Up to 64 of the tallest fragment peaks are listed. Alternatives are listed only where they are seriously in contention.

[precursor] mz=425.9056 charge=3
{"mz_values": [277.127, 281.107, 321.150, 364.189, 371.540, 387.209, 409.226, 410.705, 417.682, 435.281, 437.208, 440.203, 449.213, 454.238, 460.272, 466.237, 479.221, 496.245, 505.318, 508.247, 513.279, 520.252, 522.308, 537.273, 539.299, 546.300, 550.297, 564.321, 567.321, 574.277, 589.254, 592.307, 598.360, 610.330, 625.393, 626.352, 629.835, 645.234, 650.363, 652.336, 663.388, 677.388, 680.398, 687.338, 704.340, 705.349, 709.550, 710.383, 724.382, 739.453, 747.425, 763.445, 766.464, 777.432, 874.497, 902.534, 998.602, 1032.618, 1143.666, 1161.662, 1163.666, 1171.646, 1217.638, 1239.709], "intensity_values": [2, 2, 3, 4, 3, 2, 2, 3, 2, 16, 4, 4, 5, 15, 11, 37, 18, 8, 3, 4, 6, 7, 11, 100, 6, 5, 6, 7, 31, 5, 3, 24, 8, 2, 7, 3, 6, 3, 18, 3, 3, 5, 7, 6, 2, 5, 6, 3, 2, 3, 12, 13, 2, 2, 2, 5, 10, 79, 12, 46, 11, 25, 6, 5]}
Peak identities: 321.150 is y2-NH3, 449.213 is y3-NH3, 460.272 is y7²⁺, 466.237 is y3, 496.245 is b4-NH3, 513.279 is b4, 520.252 is y4-NH3, 537.273 is y4, 539.299 is b9-NH3²⁺, 598.360 is a5, 626.352 is b5, 650.363 is y5, 739.453 is b6, 763.445 is y6, 902.534 is y7-NH3, 1032.618 is y8, 1143.666 is y9-H2O, 1161.662 is y9
Proposed peptides:
* NELRLIAQRY	near certain, 99%
Mods: none
Chemical formula: C56H94N18O16
Monoisotopic mass: 1274.7095 Da
Precursor error: -11.4 ppm
Backbone bonds with an ion: 7 of 9
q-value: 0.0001
Protein: Proteasome subunit alpha type-4 (PSMA4, P25789)
Location: 88-97
Observed mass: 1274.695 Da
Stretches of unproven order: Q8-Y10

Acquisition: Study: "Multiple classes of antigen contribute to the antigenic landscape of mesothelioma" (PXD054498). The sample originates from Homo sapiens. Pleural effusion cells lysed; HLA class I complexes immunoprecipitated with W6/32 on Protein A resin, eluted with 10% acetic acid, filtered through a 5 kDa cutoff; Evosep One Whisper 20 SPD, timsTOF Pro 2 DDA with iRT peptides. Conditions of this sample: material: pleural effusion cells; clinical group: epithelioid malignant pleural mesothelioma; extract: HLA class I peptides (W6/32 immunoprecipitation). Sample preparation did not include digestion with a protease. The spectra were recorded on Bruker Daltonics timsTOF series.